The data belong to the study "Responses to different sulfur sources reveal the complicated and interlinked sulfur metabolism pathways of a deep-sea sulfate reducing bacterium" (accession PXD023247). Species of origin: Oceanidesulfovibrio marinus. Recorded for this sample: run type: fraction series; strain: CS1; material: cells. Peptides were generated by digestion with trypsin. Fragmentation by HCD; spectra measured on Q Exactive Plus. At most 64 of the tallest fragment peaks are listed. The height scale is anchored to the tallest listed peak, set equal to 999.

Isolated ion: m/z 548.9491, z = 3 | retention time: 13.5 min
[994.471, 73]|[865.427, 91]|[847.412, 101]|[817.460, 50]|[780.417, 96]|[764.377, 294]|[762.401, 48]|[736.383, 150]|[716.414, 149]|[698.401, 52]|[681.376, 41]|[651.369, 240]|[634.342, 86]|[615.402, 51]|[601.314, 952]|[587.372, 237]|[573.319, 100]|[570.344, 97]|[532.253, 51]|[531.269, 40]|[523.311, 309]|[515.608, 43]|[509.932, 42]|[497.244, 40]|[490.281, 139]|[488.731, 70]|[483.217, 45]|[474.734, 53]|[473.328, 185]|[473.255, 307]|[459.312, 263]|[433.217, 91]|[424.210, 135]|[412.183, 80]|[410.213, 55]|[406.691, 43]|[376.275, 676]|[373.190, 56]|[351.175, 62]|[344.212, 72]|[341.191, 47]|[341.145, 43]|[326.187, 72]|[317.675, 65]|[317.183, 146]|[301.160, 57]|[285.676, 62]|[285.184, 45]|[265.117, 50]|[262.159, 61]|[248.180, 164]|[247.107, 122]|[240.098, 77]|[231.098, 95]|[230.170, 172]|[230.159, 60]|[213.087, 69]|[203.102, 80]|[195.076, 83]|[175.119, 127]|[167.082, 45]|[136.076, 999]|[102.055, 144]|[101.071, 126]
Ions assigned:
| m/z | ion |
|---|---|
| 376.275 | y1 +K[TMT6plex] |
| 523.311 | y2 +M[Oxidation] |
| 262.159 | y2^2 |
| 651.369 | y3 +Q |
| 326.187 | y3^2 |
| 780.417 | y4 +E |
| 344.212 | b2 +[TMT6plex]-GG |
| 473.255 | b3 +E |
| 601.314 | b4 +Q |
| 764.377 | b5 +Y |
| 865.427 | b6 +T |
| 994.471 | b7 +E |
| 459.312 | y2-CH4SO |
| 230.159 | y2-CH4SO^2 |
| 587.372 | y3-CH4SO |
| 634.342 | y3-NH3 |
| 317.675 | y3-NH3^2 |
| 716.414 | y4-CH4SO |
| 762.401 | y4-H2O |
| 817.460 | y5-CH4SO |
| 847.412 | b6-H2O |
| 573.319 | a4 |
| 736.383 | a5 |
| 203.102 | int TE-CO |
| 213.087 | int TE-H2O |
| 231.098 | int TE |
| 247.107 | int YT-H2O |
| 265.117 | int YT |
| 101.071 | immonium Q |
| 102.055 | immonium E |
| 136.076 | immonium Y |
| 230.170 | intact tag |
Suggested sequence: [TMT6plex]-GGEQYTEQM[Oxidation]K[TMT6plex]
Estimated probability: 99%
PTMs: a TMT 6/10/11-plex tag on the N-terminus, oxidation on M9 and a TMT 6/10/11-plex tag on K10
Chemical formula: C64[13C]8H115N15[15N]2O24S
Calculated monoisotopic mass: 1643.8231 Da
Precursor error: +1.5 ppm
Matched intensity: 73%
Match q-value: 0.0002
Order taken from the database: G1-G2